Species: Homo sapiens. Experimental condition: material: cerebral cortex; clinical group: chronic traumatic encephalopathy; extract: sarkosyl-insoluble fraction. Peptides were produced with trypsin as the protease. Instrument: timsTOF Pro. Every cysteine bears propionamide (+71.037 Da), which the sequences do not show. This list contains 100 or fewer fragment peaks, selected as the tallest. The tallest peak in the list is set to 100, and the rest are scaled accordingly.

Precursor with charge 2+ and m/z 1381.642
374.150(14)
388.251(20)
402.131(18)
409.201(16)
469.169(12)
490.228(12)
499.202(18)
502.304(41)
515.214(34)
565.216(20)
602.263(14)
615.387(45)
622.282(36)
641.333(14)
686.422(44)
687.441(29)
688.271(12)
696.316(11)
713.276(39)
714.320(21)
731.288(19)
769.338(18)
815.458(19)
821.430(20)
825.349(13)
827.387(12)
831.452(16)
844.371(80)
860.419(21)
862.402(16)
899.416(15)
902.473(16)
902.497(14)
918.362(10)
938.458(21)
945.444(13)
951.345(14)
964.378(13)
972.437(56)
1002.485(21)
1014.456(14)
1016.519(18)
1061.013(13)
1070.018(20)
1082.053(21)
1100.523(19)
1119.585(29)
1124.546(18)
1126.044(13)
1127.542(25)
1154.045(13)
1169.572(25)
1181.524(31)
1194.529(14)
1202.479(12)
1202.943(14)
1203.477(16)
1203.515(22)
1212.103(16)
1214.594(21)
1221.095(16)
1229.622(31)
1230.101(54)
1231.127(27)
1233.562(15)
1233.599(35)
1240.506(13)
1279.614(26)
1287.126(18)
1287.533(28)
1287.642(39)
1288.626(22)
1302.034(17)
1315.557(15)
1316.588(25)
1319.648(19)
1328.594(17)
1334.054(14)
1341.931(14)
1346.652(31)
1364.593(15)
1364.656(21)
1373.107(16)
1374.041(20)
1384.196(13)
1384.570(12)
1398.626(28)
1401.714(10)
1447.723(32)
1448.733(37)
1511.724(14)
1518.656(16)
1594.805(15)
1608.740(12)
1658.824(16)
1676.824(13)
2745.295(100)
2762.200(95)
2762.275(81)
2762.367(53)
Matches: {"[Acetyl]-M[Oxidation]DPLSELQDDLTLDDTSEALNQLK": "99%"}
Formula: C115H188N28O48S
Monoisotopic mass: 2761.2852 Da
Matched intensity: 34%
Cleavages seen: 16 of 23
Protein match: Rho GTPase-activating protein 1 (ARHGAP1, Q07960)
Location: 1-24
Observed mass: 2761.269 Da
Order not fixed by the main ion series: S5-E6, T12-L13, D14-T16, Q22-K24
Peaks accounted for: 388.251 [y3], 402.131 [b3], 502.304 [y4], 515.214 [b4], 615.387 [y5], 686.422 [y6], 713.276 [b6-H2O], 731.288 [b6], 815.458 [y7], 844.371 [b7], 902.497 [y8], 972.437 [b8], 1016.519 [y18++], 1124.546 [y20++], 1202.479 [b10], 1203.477 [b10 iso1], 1221.095 [y22-NH3++], 1229.622 [y22++], 1233.599 [y11], 1287.126 [y23++], 1315.557 [b11], 1398.626 [b12-H2O], 1447.723 [y13], 1448.733 [y13 iso1], 1658.824 [y15-NH3], 2762.275 [p]